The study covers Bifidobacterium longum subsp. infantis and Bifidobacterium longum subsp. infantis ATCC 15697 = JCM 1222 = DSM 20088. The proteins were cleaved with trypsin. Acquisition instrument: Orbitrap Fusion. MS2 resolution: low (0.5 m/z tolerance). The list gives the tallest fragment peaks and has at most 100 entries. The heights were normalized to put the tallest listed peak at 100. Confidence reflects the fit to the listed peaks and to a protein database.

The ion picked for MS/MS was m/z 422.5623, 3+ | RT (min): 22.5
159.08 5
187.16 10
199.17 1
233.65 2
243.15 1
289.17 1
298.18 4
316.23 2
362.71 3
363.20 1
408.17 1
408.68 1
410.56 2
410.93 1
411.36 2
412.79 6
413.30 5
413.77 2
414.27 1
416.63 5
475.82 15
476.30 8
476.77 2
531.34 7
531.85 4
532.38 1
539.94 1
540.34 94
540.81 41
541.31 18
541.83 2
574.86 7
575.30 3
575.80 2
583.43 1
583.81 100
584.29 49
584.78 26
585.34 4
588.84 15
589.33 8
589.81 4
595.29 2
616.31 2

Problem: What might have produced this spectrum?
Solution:
* VSELLEEYKR, 0.99

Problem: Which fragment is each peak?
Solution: y(9)++ = 583.81, y(8)++ = 540.34, y(7)++ = 475.82, b(2) = 187.16, a(2) = 159.08, y(5)++ = 362.71, y(4) = 595.29

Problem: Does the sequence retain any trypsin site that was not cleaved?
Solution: 1 skipped, after K9.

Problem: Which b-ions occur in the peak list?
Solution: b2.